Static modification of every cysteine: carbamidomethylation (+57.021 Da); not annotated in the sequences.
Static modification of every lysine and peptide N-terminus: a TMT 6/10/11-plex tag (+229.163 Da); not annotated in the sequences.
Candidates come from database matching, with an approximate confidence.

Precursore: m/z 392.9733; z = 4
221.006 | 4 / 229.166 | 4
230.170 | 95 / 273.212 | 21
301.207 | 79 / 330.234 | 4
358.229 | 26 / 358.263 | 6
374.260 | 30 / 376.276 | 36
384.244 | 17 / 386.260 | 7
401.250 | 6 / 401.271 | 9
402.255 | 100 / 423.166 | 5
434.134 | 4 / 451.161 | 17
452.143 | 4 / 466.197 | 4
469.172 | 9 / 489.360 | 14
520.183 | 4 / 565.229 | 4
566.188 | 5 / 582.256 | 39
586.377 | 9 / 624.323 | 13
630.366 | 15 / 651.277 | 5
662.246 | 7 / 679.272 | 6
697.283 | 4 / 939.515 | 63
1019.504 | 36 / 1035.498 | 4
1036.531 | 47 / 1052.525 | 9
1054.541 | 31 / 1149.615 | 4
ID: unknown
Neutral mass: 1567.864 Da

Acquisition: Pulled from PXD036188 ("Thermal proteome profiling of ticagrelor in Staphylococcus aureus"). The biological material was derived from Staphylococcus aureus. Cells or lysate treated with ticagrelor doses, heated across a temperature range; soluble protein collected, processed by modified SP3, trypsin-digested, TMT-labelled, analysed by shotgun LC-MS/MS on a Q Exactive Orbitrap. Peptides were produced with trypsin as the protease. Source instrument: Q Exactive.